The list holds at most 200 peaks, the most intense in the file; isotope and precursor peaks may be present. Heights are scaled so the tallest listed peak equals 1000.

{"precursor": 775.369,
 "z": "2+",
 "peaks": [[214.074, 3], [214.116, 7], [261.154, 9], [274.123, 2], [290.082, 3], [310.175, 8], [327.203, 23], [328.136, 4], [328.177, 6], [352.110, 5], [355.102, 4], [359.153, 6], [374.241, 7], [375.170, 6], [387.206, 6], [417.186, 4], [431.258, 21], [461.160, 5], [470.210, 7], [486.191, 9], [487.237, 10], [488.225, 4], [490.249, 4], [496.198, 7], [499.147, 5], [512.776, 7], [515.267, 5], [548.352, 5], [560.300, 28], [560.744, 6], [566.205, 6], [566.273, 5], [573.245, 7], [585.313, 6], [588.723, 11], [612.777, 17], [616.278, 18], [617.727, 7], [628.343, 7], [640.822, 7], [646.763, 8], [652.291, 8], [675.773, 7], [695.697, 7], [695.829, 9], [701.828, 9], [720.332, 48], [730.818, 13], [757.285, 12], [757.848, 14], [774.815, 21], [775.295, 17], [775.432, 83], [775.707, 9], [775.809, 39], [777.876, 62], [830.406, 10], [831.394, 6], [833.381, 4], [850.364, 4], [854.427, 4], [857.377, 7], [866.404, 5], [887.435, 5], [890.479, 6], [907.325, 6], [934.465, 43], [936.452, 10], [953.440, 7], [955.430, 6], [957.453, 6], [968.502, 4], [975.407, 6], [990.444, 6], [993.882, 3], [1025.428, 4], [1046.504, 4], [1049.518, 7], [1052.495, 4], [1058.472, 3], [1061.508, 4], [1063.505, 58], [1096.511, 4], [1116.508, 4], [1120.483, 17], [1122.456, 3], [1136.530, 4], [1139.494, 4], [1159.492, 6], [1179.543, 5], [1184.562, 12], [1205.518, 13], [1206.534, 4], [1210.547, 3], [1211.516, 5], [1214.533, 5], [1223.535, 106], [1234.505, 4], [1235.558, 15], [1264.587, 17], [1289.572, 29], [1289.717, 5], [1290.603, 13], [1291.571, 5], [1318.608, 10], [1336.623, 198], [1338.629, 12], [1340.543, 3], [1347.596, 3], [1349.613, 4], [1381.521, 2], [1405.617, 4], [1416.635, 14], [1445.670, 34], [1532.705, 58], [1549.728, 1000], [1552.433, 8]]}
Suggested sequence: NVIC[Carbamidomethyl]EK[hydroxyisobutyryl]C[Carbamidomethyl]EGIGGK (confidence 0.90)
PTMs: carbamidomethylation on C4, hydroxyisobutyrylation on K6 and carbamidomethylation on C7 | Elemental formula: C63H108N18O23S2 | Theoretical neutral mass: 1548.7276 Da | Bond coverage: 9 of 12 | Protein: DnaJ homolog subfamily A member 4 (Dnaja4, Q9JMC3) | Organism: Mus musculus
Interpreted peaks: b2 (214.116), y3 (261.154), b3-NH3 (310.175), b3 (327.203), y4 (374.241), y5 (431.258), b4-NH3 (470.210), b4 (487.237), y6 (560.300), b5 (616.278), y7 (720.332), b6 (830.406), y8 (934.465), b7 (990.444), y9 (1063.505), b9-NH3 (1159.492), y10-H2O (1205.518), y10 (1223.535), b10 (1289.572), y11-H2O (1318.608), y11 (1336.623), parent (1549.728)

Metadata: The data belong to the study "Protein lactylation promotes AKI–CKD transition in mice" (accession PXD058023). Organism(s): Mus musculus. Experimental condition: material: kidney. The protease here was trypsin. MS instrument: timsTOF Pro. The software merged each recognised isotope cluster into one peak at charge 1.